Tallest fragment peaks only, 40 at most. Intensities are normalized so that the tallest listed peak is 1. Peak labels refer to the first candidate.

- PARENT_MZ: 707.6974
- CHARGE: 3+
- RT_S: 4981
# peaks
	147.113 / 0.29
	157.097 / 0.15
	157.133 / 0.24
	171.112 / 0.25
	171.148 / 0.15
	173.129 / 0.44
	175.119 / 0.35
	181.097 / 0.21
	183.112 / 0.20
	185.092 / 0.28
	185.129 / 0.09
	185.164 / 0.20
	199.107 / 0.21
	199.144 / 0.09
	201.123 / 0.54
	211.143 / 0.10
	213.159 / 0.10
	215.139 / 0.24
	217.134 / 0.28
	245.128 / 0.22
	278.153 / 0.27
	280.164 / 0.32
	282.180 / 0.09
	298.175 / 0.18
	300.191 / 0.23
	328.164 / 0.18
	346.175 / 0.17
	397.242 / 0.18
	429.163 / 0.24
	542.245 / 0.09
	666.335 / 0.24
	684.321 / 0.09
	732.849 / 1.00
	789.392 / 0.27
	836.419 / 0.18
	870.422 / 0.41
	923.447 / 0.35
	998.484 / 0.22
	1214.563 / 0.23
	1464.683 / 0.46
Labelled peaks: y1 +K (147.113), y2 +M (278.153), y7 (836.419), y8 +S (923.447), y12++ (684.321), y13 +P (1464.683), y13++ (732.849), y14++ +L (789.392), b2 +FP (245.128), b3 +T (346.175), b3-H2O (328.164), a2 (217.134), internal PTV-H2O (280.164), internal TVV-H2O (282.180), internal PTV (298.175), internal TVV (300.191), internal PTVV (397.242), internal PSED (429.163), internal PSEDL (542.245)
Sequence: FPTVVLPSEDLSSKVDEMK
Probability: 0.99
Other possibilities: none in contention
Chemical formula: C94H153N21O32S
Calculated monoisotopic mass: 2120.0711 Da
Precursor error: -0.4 ppm
Explained intensity: 51%
Organism: Phaeocystis antarctica
Measured neutral mass: 2120.070 Da

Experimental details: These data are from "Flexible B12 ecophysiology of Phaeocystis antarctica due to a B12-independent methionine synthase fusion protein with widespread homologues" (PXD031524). The sample was sourced from Phaeocystis antarctica. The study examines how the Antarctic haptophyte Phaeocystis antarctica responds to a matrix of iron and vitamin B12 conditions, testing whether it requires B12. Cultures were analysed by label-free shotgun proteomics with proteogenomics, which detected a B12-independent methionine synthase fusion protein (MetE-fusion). Enzyme: trypsin. The measurements were made on Q Exactive.